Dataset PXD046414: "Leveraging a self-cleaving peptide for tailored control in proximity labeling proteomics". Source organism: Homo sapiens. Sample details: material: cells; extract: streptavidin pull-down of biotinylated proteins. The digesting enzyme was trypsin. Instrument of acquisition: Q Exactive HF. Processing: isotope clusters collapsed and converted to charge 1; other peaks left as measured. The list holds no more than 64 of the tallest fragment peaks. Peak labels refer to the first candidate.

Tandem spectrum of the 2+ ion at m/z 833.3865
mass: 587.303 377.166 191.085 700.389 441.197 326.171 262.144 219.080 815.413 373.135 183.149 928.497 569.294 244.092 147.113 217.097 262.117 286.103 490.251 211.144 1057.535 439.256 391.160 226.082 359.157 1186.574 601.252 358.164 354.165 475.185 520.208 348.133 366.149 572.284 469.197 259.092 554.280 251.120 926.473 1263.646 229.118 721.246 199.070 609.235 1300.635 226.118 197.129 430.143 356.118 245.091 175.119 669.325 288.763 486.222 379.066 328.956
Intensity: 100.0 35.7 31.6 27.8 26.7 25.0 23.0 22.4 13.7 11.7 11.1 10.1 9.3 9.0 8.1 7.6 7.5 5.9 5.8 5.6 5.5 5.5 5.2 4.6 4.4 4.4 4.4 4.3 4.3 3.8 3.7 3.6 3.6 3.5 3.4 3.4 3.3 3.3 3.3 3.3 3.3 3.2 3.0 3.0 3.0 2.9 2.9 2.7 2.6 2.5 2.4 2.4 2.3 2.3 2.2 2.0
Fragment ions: y1 = 147.113, int LP-CO = 183.149, a2 = 191.085, int LP = 211.144, b2 = 219.080, int NE-H2O = 226.082, int LD = 229.118, int NE = 244.092, int EE = 259.092, int FN = 262.117, y2 = 262.144, int DLP = 326.171, b3-H2O = 348.133, int ELD = 358.164, y3-H2O = 359.157, b3 = 366.149, int NEE = 373.135, y3 = 377.166, int FNE = 391.160, int LDLP = 439.256, int PIDD = 441.197, int NEEL = 486.222, y4 = 490.251, y5-H2O = 569.294, y5 = 587.303, b5 = 609.235, y6 = 700.389, b6-NH3 = 721.246, y7 = 815.413, y8 = 928.497, y9 = 1057.535, y10 = 1186.574, y11 = 1300.635
Ranking:
* SMFNEELDLPIDDK: confident
Chemical formula: C72H112N16O27S | Intensity explained: 85% | Source protein: Histone-lysine N-methyltransferase 2C (KMT2C, Q8NEZ4) | Taxon: Homo sapiens | Neutral mass: 1664.758 Da | Stretches of unproven order: S1-M2